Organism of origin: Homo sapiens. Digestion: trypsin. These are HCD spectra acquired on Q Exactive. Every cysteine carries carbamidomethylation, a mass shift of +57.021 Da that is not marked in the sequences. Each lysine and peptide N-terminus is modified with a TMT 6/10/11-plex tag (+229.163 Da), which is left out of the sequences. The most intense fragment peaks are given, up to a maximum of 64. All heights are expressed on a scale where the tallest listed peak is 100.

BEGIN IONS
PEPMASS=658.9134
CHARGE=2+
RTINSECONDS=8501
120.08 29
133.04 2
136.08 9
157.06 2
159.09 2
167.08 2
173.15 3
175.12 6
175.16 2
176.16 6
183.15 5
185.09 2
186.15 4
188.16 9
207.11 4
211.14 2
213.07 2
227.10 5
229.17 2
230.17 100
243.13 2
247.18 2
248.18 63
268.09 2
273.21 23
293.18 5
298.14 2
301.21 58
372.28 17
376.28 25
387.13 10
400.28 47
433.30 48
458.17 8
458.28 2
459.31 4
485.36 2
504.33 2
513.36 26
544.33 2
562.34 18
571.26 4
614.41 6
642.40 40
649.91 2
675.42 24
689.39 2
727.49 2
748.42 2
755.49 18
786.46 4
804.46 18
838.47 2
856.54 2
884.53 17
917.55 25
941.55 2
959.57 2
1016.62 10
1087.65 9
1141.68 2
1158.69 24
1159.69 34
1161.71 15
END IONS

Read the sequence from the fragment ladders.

The precursor appears at m/z 658.9134 with charge 2+; its neutral mass is 1315.812 Da.

The y ions, taken from the C-terminus, build up from water plus a proton (19.018):
y1 376.28: +357.26 = K(+229.16)
y2 433.30: +57.02 = G
y3 562.34: +129.04 = E
y4 675.42: +113.08 = L/I
y5 804.46: +129.04 = E
y6 917.55: +113.09 = L/I
y7 1016.62: +99.07 = V
Spacing between the final y ion and MH+: 300.20 = A with the terminal +229.16

b series (read from the N-terminus; start 1.007, a proton):
b1 301.21: +300.20 = A with the terminal +229.16
b2 400.28: +99.07 = V
b3 513.36: +113.08 = L/I
b4 642.40: +129.04 = E
b5 755.49: +113.09 = L/I
b6 884.53: +129.04 = E
b7 941.55: +57.02 = G
Subtracting water and the last b ion from MH+: 357.26 = K(+229.16)

For the matched peptide, AVLELEGK, the calculated mass is 1315.812 Da. The steps do not tell L from I, so the letters chosen there are not shown by the ladders.

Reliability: confident, 99%
Assignments:
m/z 230.17: tag ion
m/z 243.13: internal LE
m/z 273.21: a1
m/z 301.21: b1
m/z 372.28: a2
m/z 376.28: y1
m/z 400.28: b2
m/z 433.30: y2
m/z 485.36: a3
m/z 513.36: b3
m/z 544.33: y3-H2O
m/z 562.34: y3
m/z 614.41: a4
m/z 642.40: b4
m/z 649.91: prec-H2O++
m/z 675.42: y4
m/z 727.49: a5
m/z 755.49: b5
m/z 786.46: y5-H2O
m/z 804.46: y5
m/z 884.53: b6
m/z 917.55: y6
m/z 941.55: b7
m/z 1016.62: y7